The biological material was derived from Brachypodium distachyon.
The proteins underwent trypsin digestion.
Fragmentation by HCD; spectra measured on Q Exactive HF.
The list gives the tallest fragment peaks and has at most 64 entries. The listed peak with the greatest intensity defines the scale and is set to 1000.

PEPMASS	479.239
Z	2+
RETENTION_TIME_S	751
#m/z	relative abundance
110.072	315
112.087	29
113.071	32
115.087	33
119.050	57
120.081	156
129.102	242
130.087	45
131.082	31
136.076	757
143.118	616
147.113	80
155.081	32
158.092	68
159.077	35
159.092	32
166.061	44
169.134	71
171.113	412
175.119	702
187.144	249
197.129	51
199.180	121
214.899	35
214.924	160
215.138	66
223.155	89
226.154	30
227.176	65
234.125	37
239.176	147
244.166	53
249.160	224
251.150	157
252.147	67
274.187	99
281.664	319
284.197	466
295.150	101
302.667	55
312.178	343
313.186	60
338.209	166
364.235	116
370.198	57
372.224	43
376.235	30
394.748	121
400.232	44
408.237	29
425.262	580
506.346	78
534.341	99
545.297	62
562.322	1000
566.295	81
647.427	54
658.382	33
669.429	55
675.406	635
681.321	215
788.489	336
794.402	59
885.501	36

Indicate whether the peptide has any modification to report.
None.

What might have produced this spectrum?
YLDYEVR
Estimated probability: 0.95
Runners-up: none in contention

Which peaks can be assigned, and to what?
112.087 [imm(R-NH3)]; 136.076 [imm(Y)]; 158.092 [y1-NH3]; 175.119 [y1]; 249.160 [a2]; 274.187 [y2]; 566.295 [y4]; 681.321 [y5]; 794.402 [y6]

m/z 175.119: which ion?
m/z 175.119 is identified as y1, representing the last residue (R), charge 1+.

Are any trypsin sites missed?
It has none.